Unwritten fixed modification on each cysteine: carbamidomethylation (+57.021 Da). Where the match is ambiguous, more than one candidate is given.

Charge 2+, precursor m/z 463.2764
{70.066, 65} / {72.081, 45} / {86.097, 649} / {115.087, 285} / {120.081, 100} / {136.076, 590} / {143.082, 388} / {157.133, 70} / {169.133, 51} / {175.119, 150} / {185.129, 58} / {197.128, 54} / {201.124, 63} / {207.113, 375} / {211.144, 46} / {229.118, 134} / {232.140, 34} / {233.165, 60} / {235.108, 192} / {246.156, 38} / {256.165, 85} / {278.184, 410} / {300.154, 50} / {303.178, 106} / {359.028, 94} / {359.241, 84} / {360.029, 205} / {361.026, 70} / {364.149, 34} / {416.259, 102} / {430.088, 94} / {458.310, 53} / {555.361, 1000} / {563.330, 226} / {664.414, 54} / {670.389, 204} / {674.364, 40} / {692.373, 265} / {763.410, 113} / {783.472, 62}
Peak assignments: 175.119 is y1, 246.156 is y2, 359.241 is y3, 458.310 is y4, 555.361 is y5, 278.184 is y5++, 670.389 is y6, 783.472 is y7, 143.082 is b2, 256.165 is b3, 115.087 is a2, 157.133 is int(AL-CO), 169.133 is int(PV-CO), 185.129 is int(AL), 197.128 is int(PV), 201.124 is int(LD-CO), 229.118 is int(LD), 300.154 is int(ALD), 70.066 is imm. P, 72.081 is imm. V, 86.097 is imm. L/I
Assignment: AALDPVLAR
P(correct): 0.99
PTMs: none; Elemental formula: C41H72N12O12; Calculated mass: 924.5393 Da; Precursor error: -1.1 ppm; Explained intensity: 59%; Bonds covered: 7 of 8; Source protein: AB hydrolase-1 domain-containing protein (FRAAL2568, Q0RMN2); Position in protein: 216-224; Organism: Frankia alni; Measured neutral mass: 924.538 Da
Likely also present: YAEFLAGR/2 at m/z 463.74, with 232.140 is y2, 235.108 is b2, 303.178 is y3, 364.149 is b3, 416.259 is y4, 563.330 is y5, 692.373 is y6, 763.410 is y7

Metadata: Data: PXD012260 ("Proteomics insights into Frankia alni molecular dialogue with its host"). The sample analysed here came from Frankia alni ACN14a. Recorded for this sample: strain: ACN14a. The peptides come from proteins digested with trypsin. Tandem mass spectra were obtained on Q Exactive.